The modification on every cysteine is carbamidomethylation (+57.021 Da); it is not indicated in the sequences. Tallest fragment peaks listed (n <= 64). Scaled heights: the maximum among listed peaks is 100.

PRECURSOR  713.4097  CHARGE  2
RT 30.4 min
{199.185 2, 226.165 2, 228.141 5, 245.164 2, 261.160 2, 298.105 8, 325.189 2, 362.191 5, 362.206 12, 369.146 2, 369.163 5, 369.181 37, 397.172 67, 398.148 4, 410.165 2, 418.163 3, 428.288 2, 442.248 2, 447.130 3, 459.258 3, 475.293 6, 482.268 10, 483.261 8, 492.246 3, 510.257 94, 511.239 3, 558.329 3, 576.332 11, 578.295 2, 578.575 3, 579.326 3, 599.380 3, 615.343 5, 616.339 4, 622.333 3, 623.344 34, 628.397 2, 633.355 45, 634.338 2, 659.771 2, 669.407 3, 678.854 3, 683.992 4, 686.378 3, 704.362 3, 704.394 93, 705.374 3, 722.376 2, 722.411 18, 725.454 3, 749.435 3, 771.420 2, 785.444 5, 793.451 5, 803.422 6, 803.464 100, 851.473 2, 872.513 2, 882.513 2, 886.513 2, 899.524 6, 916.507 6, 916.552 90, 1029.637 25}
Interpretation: (pyro)-QADVIIVAGTLTNK
Confidence in the match: moderate
Competing matches: (pyro)-QADVLIVAGTLTNK, very weak
Mass alone cannot separate the I and L versions.
Fragment annotation (best match): 261.160: y2 | 298.105: b3 | 362.206: y3 | 369.181: a4 | 397.172: b4 | 475.293: y4 | 492.246: b5-H2O | 510.257: b5 | 558.329: y5-H2O | 576.332: y5 | 615.343: y6-H2O | 616.339: y6-NH3 | 623.344: b6 | 633.355: y6 | 686.378: y7-H2O | 704.394: y7 | 705.374: b7-NH3 | 722.411: b7 | 785.444: y8-H2O | 793.451: b8 | 803.464: y8 | 899.524: y9-NH3 | 916.552: y9 | 1029.637: y10

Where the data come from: Proteins were proteolysed with trypsin. Acquired on timsTOF Pro.